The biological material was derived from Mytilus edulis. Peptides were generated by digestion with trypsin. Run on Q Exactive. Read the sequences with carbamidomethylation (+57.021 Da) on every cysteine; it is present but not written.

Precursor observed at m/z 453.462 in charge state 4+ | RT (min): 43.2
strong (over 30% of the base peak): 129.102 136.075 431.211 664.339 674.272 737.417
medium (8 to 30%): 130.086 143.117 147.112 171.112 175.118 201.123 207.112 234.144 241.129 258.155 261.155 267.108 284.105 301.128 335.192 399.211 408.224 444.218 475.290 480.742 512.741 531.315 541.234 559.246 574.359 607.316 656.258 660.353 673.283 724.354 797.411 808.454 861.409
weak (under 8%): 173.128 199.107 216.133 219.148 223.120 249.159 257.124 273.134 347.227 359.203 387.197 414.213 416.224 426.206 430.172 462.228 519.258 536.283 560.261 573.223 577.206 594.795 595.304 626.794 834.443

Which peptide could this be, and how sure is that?
TREGN[Deamidated]DLYHEM[Oxidation]ITSK (prob. 99%)

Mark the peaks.
129.102 y1-H2O
130.086 y1-NH3
136.075 imm Y
147.112 y1
216.133 y2-H2O
234.144 y2
241.129 b2-NH3
258.155 b2
267.108 HE internal
273.134 YH-CO internal
301.128 YH internal
335.192 y3
359.203 a3
387.197 b3
399.211 y7-CH4SO++
414.213 LYH internal
416.224 a4
426.206 b4-H2O
430.172 YHE internal
431.211 y7++
444.218 b4
480.742 y8-CH4SO++
512.741 y8++
531.315 y5-CH4SO
541.234 b5-H2O
559.246 b5
577.206 YHEM[Oxidation] internal
594.795 y10-CH4SO++
626.794 y10++
656.258 b6-H2O
660.353 y6-CH4SO
674.272 b6
724.354 y6
797.411 y7-CH4SO
861.409 y7

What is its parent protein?
ATP synthase subunit beta (MEDL_31158, A0A8S3S6H1), residues 218 to 232 (other genes whose proteins hold it: 1).

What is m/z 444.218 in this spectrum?
m/z 444.218 represents b4, namely the first 4 residues (TREG), charge 1+.

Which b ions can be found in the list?
b2, b3, b4, b5 and b6.

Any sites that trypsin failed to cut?
Uncut after R2; total 1.